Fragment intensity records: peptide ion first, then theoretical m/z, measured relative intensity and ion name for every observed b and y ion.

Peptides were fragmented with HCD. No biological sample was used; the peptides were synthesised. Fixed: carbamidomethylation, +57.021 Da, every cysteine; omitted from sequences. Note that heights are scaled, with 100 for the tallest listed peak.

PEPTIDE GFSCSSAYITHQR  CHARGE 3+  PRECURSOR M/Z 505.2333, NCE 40
175.119	100	y1
205.097	33	b2
220.622	14	y3^2+
271.146	8	y4^2+
303.178	33	y2
409.219	19	y6^2+
440.236	72	y3
444.738	15	y7^2+
488.254	9	y8^2+
531.770	9	y9^2+
541.284	99	y4
654.368	60	y5
817.432	54	y6
888.469	26	y7
975.501	30	y8
1062.533	30	y9

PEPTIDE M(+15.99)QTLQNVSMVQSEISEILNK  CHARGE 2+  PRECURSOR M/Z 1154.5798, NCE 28
147.113	7	y1
261.156	53	y2
276.101	75	b2
374.240	67	y3
377.149	68	b3
487.324	46	y4
490.233	33	b4
616.366	19	y5
618.292	42	b5
703.398	72	y6
732.334	30	b6
816.483	22	y7
831.403	80	b7
918.435	15	b8
945.525	21	y8
1032.557	57	y9
1049.475	19	b9
1148.544	20	b10
1160.616	71	y10
1259.684	54	y11
1390.725	31	y12
1477.757	100	y13
1576.825	17	y14
1690.868	17	y15

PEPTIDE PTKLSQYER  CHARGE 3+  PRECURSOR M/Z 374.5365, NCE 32
175.119	100	y1
304.162	16	y2
462.251	9	y7^2+
467.225	23	y3
595.283	8	y4
682.315	29	y5
795.400	35	y6

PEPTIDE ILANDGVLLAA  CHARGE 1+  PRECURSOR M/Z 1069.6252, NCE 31
161.092	5	y2
227.175	70	b2
274.176	5	y3
298.213	37	b3
412.255	18	b4
527.282	37	b5
584.304	19	b6
683.372	100	b7
796.456	38	b8

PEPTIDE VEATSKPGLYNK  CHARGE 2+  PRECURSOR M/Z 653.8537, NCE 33
147.113	34	y1
229.118	89	b2
261.156	20	y2
300.155	19	b3
401.203	5	b4
410.240	1	y7^2+
424.219	15	y3
453.756	3	y8^2+
504.280	10	y9^2+
537.303	3	y4
539.798	22	y10^2+
594.325	6	y5
604.320	19	y11^2+
616.330	34	b6
691.377	100	y6
819.472	12	y7
906.504	22	y8
1007.552	18	y9
1046.552	2	b10
1078.589	34	y10
1160.595	2	b11
1207.632	6	y11